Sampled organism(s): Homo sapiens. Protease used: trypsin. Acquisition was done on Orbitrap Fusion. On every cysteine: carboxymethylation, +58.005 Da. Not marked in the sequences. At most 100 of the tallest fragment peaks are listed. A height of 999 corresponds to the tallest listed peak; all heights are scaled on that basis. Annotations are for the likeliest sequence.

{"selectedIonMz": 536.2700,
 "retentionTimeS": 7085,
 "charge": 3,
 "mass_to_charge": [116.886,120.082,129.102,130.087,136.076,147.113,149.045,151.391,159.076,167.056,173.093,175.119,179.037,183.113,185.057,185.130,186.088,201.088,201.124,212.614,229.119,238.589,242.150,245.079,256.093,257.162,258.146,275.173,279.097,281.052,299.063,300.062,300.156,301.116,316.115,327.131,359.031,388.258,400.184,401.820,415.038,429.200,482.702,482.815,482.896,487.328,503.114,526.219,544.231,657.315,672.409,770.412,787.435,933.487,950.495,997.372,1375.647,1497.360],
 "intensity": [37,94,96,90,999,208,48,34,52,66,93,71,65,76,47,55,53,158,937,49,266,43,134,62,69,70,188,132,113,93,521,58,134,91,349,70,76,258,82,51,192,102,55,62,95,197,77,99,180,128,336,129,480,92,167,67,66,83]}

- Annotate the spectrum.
  y1 (147.11) | y2 (275.17) | y3 (388.26) | y4 (487.33) | y6 (672.41) | y7 (787.44) | y8 (950.50) | b2 (229.12) | b3 (300.16) | b4 (429.20) | b5 (544.23) | b6 (657.32) | y1-H2O (129.10) | y1-NH3 (130.09) | y2-H2O (257.16) | y2-NH3 (258.15) | y7-NH3 (770.41) | y8-NH3 (933.49) | b5-H2O (526.22) | a2 (201.12) | int. AE-CO (173.09) | int. LA (185.13) | int. GQ (186.09) | int. AE (201.09) | int. LQ (242.15) | int. ED (245.08) | int. YD (279.10) | int. DGQ (301.12) | int. AED (316.12) | int. DGQV (400.18) | imm(Y) (136.08)

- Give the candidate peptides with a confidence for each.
  DLAEDLYDGQVLQK, 99%